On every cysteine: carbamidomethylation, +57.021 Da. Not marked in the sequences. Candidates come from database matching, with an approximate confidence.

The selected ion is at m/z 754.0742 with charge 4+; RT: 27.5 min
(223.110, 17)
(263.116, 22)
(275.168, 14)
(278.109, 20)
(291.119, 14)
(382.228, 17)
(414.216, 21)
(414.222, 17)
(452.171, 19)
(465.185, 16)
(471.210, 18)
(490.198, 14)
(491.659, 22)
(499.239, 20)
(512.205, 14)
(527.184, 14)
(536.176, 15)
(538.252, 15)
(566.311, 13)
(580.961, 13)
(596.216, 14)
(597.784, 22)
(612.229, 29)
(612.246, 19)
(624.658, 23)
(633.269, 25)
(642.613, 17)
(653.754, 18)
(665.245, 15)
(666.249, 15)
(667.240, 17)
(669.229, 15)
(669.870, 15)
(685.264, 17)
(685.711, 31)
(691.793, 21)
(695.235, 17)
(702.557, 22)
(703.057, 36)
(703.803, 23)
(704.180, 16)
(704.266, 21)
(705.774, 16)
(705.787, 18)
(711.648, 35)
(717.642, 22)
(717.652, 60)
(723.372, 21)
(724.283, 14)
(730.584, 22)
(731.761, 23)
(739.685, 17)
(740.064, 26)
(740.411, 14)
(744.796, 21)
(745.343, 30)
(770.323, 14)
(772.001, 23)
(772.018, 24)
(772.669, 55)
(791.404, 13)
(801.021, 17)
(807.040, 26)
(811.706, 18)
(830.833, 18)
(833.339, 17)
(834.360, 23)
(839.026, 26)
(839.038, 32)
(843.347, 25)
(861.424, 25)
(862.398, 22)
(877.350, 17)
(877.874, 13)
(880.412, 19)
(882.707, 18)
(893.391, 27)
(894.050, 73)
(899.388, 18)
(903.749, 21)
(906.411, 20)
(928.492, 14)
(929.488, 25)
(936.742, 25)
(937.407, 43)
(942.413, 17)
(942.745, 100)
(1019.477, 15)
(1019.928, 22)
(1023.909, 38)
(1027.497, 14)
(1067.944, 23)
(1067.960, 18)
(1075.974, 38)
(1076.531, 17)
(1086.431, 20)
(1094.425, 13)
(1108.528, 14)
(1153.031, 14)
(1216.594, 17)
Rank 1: GMFYNSYPQQDGKS[+79.9663]DGTETSTNLHQK
Match confidence: low
Other candidates: GMFYNSYPQQDGKSDGT[+79.9663]ETSTNLHQK (very low)
The site of the modification is ambiguous.
Measured neutral mass: 3012.268 Da
Explained peaks for the leading candidate:
ion	m/z
y2	275.17
y6	740.41
y7++	414.22
y8	928.49
y16++	899.39
y17+++	642.61
y19++	1075.97
y19+++	717.65
y20+++	772.00
y21+++	801.02
y22+++	839.03
y23+++	893.39
y24+++	942.41
y6-NH3	723.37
y20-H3PO4++	1108.53
b5-NH3	596.22
b14-H2O++	833.34

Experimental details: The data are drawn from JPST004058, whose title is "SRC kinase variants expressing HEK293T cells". The analysed material came from Homo sapiens. Peptides were produced with trypsin as the protease.